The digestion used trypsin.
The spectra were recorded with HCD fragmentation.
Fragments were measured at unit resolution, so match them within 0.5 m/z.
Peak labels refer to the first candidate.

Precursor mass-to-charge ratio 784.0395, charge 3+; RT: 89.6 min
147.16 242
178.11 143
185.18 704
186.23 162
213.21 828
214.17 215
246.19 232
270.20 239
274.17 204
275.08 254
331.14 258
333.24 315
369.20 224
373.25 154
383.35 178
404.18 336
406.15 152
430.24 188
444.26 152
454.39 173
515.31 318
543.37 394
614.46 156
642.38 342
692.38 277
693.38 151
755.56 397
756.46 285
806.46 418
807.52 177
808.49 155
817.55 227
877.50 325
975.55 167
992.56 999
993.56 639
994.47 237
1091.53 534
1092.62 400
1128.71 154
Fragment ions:
m/z 147.16: y1 +K
m/z 333.24: y3 +GE
m/z 404.18: y4 +A
m/z 692.38: y6 +C(cam)Q
m/z 806.46: y7 +N
m/z 877.50: y8 +A
m/z 992.56: y9 +D
m/z 1091.53: y10 +V
m/z 213.21: b2 +VL
m/z 369.20: b4 +VG
m/z 642.38: b6 +LC(cam)
m/z 755.56: b7 +I
m/z 1128.71: b10 +VNC(cam)
m/z 515.31: y5-NH3
m/z 185.18: a2
m/z 454.39: a5
m/z 614.46: a6
m/z 693.38: y6 13C
m/z 807.52: y7 13C
m/z 993.56: y9 13C
m/z 1092.62: y10 13C
Likeliest peptide: VLVGLC(cam)IVNC(cam)MVDANC(cam)QAGEK
Estimated confidence: 0.99
PTMs: carbamidomethylation on C6, carbamidomethylation on C10 and carbamidomethylation on C16; Calculated mass: 2349.0949 Da; Mass error: +0.7 ppm; Explained intensity: 67%; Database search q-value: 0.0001